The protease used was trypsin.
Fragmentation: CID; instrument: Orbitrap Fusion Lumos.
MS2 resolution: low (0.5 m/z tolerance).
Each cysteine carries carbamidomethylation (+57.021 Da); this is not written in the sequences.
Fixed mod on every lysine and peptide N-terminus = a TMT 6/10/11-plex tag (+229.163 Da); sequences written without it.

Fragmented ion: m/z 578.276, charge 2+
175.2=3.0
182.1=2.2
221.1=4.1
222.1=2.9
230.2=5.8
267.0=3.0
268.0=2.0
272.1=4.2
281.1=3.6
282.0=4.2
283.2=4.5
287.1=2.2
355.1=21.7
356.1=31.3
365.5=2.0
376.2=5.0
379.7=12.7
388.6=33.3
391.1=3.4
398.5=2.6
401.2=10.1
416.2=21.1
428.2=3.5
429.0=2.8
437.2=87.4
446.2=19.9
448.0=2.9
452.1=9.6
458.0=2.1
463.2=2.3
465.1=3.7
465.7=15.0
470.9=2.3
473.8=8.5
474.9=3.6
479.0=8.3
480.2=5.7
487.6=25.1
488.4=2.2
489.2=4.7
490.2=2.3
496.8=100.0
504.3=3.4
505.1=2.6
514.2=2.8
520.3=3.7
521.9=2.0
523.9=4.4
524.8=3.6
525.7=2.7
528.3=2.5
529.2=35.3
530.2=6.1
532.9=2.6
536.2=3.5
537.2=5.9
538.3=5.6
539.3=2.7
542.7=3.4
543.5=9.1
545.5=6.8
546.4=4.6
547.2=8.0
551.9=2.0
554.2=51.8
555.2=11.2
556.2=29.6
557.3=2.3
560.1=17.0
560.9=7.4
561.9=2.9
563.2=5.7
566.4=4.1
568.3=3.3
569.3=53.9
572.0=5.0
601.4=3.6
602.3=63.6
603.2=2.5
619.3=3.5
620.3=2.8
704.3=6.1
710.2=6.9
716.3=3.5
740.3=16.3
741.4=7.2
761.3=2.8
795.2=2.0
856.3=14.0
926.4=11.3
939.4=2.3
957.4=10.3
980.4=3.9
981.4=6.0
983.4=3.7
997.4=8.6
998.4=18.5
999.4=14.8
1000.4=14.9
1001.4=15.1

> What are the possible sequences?
GEADRDTY (near certain)

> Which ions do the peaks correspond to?
y1 182.1
y2 283.2
b1 287.1
b5++ 379.7
b2 416.2
b6++ 437.2
y4-H2O 536.2
y4-NH3 537.2
y4 554.2
y4 isotope 555.2
p-H2O++ 569.3
b4 602.3
b4 isotope 603.2
y6 740.3
b6-NH3 856.3
b7-NH3 957.4

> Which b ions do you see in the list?
b1, b2, b4, b5 and b6.

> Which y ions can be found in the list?
y1, y2, y4 and y6.

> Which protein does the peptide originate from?
Small ribosomal subunit protein eS10 (Rps10, P63326), residues 120 to 127 (other genes whose proteins hold it: 1).